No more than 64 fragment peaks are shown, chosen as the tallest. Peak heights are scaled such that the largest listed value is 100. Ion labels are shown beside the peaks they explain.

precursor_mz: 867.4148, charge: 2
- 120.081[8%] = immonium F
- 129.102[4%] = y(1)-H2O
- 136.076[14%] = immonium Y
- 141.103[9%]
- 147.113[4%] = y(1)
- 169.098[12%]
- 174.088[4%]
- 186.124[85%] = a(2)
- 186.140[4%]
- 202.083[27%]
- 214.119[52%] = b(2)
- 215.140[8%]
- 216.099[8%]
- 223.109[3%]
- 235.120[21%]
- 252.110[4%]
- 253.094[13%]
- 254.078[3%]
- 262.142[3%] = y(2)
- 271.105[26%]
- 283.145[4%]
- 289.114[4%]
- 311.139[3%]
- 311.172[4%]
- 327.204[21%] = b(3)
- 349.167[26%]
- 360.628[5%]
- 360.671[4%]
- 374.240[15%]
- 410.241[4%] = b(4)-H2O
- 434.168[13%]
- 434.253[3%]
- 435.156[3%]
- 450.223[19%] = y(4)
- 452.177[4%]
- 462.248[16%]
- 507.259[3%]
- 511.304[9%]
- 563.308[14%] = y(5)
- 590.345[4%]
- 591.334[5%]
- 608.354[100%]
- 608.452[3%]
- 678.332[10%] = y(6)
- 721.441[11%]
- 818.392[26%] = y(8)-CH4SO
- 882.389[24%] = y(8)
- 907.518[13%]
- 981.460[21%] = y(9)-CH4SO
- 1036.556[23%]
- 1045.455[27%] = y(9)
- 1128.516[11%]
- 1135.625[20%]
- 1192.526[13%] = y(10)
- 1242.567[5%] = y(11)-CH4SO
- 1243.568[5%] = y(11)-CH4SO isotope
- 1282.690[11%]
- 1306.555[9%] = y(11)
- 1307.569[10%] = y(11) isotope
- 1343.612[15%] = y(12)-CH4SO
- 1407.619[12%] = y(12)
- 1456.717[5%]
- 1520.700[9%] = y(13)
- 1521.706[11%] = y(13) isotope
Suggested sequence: NVLTNFYGM[Oxidation]DLTSDK [99%]
Modifications: oxidation on M9
Molecular formula: C75H116N18O27S
Theoretical neutral mass: 1732.7978 Da
Precursor neutral mass: 1732.815 Da
Residues the ladder does not order: N1-V2, G8-M9, T12-S13
Probable co-eluting peptide: NSSYFVEWIPHNIK, charge 2, m/z 867.45; its peaks: 202.083 b(2); 289.114 b(3); 374.240 y(3); 452.177 b(4); 511.304 y(4); 608.354 y(5); 721.441 y(6); 907.518 y(7); 1036.556 y(8); 1135.625 y(9)

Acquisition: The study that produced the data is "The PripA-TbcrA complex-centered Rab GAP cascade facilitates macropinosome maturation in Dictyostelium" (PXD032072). Sample species: Dictyostelium discoideum. Anti-GFP immunoprecipitation from cell lysates, SDS-PAGE, lane cut into three slices, in-gel trypsin digestion; Easy-nLC1000 C18 120 min gradient, Q Exactive top-15 DDA HCD. Protease used: trypsin. Mass spectrometer Q Exactive, fragmentation HCD.